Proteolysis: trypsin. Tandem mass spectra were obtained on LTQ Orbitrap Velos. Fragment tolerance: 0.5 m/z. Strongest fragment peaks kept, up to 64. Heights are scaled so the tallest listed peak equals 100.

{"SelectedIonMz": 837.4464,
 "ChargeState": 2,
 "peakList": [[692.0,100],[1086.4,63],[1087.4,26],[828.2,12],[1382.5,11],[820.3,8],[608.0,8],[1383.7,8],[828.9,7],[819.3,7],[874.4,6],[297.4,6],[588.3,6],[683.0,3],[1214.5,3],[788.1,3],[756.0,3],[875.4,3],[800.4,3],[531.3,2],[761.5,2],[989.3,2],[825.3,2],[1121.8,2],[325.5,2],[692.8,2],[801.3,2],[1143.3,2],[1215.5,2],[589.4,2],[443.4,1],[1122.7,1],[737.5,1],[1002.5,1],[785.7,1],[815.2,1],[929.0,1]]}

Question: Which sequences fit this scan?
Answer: YKPAKPDLTEENIR
Certainty: very strong
Competing matches: none in contention

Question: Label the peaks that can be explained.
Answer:
y4: 531.3
y6: 761.5
y7: 874.4
y9: 1086.4
y10: 1214.5
y10 2+: 608.0
y12: 1382.5
y12 2+: 692.0
y13 2+: 756.0
b5: 588.3
b7: 800.4
y12-H2O 2+: 683.0
prec-H2O 2+: 828.2
b5 13C: 589.4
b7 13C: 801.3
y7 13C: 875.4
y9 13C: 1087.4
y10 13C: 1215.5
y12 13C: 1383.7

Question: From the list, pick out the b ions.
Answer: b5 and b7.

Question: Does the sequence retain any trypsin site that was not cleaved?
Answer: No missed cleavages.

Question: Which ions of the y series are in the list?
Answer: y4, y6, y7, y9, y10, y12 and y13.